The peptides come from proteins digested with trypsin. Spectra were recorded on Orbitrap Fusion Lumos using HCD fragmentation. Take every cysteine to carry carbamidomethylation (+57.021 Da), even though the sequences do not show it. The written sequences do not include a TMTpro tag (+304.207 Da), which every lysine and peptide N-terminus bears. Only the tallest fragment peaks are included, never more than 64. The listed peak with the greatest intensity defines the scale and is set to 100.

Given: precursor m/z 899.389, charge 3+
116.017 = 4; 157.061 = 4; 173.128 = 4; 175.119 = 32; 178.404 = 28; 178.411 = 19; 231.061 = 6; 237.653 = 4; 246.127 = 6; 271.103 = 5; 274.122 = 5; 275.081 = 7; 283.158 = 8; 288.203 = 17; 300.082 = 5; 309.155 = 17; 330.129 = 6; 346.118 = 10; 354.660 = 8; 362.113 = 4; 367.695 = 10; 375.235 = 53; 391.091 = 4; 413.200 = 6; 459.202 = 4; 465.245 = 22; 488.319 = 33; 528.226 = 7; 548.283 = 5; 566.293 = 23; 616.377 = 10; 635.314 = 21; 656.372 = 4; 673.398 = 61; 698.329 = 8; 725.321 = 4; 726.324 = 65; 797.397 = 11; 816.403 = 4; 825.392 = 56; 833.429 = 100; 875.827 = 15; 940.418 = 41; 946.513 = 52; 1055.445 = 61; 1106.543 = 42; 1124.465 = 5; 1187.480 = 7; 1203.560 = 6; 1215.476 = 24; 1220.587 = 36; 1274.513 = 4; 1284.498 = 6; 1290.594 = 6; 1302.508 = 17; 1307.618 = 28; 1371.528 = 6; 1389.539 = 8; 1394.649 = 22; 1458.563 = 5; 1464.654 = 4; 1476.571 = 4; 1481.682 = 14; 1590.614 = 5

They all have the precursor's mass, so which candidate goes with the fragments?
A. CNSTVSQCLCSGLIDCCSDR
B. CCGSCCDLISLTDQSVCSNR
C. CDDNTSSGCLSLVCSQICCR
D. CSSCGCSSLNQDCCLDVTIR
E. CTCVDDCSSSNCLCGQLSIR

E fits best. Matching b and y ions: 2 for A, 2 for B, 3 for C, 4 for D and 24 for E.

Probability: 99%
Peak identities: 833.429 y7 | 726.324 b3 | 673.398 y6 | 1055.445 b6 | 825.392 b4 | 375.235 y3 | 946.513 y8 | 1106.543 y9 | 940.418 b5 | 1220.587 y10 | 488.319 y4 | 175.119 y1 | 1307.618 y11 | 1215.476 b7 | 566.293 b2 | 1394.649 y12 | 465.245 b1 | 288.203 y2 | 1302.508 b8 | 1481.682 y13 | 797.397 a4 | 346.118 int CGQ | 616.377 y5 | 698.329 a3 | 1389.539 b9 | 275.081 int NC | 1187.480 a7 | 1290.594 y11-NH3 | 1203.560 y10-NH3 | 1371.528 b9-H2O | 330.129 int VDD | 231.061 int DD | 246.127 int CL-CO | 1284.498 b8-H2O | 274.122 int CL | 1590.614 b11 | 1458.563 b10-H2O | 548.283 b2-H2O | 459.202 int LCGQ | 1464.654 y13-NH3 | 362.113 int SNC | 1274.513 a8 | 816.403 y7-NH3 | 1476.571 b10 | 656.372 y6-NH3 | 391.091 int DDC